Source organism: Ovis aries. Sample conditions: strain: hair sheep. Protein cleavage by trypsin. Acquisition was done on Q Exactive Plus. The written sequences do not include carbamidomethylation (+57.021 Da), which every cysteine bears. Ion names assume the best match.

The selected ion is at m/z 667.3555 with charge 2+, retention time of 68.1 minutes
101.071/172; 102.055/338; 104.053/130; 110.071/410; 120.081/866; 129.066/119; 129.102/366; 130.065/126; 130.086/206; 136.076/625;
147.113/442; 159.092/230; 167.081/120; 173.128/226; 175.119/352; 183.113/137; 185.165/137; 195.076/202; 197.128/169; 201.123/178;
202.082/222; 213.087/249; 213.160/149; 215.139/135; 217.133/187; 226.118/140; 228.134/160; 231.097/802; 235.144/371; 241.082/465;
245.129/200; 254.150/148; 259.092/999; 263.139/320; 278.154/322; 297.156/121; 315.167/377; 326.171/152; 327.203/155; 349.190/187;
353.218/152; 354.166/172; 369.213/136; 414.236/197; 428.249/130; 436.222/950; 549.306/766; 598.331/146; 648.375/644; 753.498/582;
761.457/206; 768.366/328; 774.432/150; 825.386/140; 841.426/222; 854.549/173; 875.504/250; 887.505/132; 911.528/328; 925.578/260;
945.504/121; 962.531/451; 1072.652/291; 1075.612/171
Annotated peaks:
147.113  y1 +K
278.154  y2 +M
349.190  y3 +A
436.222  y4 +S
549.306  y5 +I
648.375  y6 +V
761.457  y7 +L
875.504  y8 +N
962.531  y9 +S
1075.612  y10 +I
259.092  b2 +EE
129.102  y1-H2O
130.086  y1-NH3
945.504  y9-NH3
241.082  b2-H2O
354.166  b3-H2O
102.055  a1
231.097  a2
173.128  int(IS-CO)
183.113  int(IS-H2O)
185.165  int(LV-CO)
201.123  int(IS)
202.082  int(SN)
213.160  int(LV)
228.134  int(NL)
297.156  int(ISN-H2O)
315.167  int(ISN)
327.203  int(NLV)
414.236  int(SNLV)
428.249  int(ISNL)
104.053  imm(M)
Plausible peptides:
- EEISNLVISAMK - 99%
Theoretical neutral mass: 1332.6959 Da
Precursor mass error: +0.4 ppm
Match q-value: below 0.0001